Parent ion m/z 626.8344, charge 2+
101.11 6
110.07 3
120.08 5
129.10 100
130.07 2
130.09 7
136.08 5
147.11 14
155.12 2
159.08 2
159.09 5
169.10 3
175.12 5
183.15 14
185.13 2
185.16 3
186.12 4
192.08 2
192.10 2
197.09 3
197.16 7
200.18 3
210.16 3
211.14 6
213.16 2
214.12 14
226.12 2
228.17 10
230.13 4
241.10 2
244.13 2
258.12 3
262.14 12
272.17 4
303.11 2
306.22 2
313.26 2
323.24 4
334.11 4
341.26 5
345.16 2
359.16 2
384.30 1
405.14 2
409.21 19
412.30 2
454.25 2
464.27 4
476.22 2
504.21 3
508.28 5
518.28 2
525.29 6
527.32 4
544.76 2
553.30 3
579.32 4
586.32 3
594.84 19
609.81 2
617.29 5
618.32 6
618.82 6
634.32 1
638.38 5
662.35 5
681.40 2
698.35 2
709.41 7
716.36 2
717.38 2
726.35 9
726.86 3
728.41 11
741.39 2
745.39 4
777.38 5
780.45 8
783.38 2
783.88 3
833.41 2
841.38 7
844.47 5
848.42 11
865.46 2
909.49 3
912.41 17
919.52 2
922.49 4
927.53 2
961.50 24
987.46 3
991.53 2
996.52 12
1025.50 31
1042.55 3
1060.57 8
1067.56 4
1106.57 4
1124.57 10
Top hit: KVLADM[Oxidation]AVFDK - high, 99%
Modifications: oxidation on M6
Monoisotopic mass: 1251.6533 Da
Mass error: +0.7 ppm
Explained intensity: 65%
Cleavages seen: 10 of 10
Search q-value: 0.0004
Source protein: Large ribosomal subunit protein bL20 (rplT, Q2SVE1)
Taxon: Burkholderia thailandensis
Order not shown by the fragments: none
Peaks accounted for:
mz,ion
129.10,y1-18
1025.50,y9
961.50,y9-64
594.84,prec-64^2+
409.21,y3
912.41,y8
147.11,y1
262.14,y2
848.42,y8-64
1124.57,y10
228.17,b2
726.35,y6
1060.57,y10-64
841.38,y7
130.09,y1-17
211.14,b2-17
618.82,prec-17^2+ M+1
618.32,prec-17^2+
101.11,a1
341.26,b3
777.38,y7-64
508.28,y4
844.47,b8
662.35,y6-64
120.08,Imm-F
1106.57,b10
323.24,b3-18
334.11,int ADM[Oxidation]
745.39,b7
579.32,y5
527.32,b5
210.16,b2-18
1042.55,b10-64
200.18,a2
405.14,int ADM[Oxidation]A
412.30,b4
313.26,a3
991.53,b9
244.13,y2-18
681.40,b7-64
927.53,b9-64
384.30,a4

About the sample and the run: Species listed for the study: Homo sapiens and Burkholderia thailandensis. Click reaction with biotin-alkyne and streptavidin enrichment; short SDS-PAGE lane cut into 10 bands, in-gel trypsin digestion; nanoLC C18 coupled to Q Exactive, data-dependent top-15, label-free spectral counting. enzyme=trypsin. The measurements were made on Q Exactive.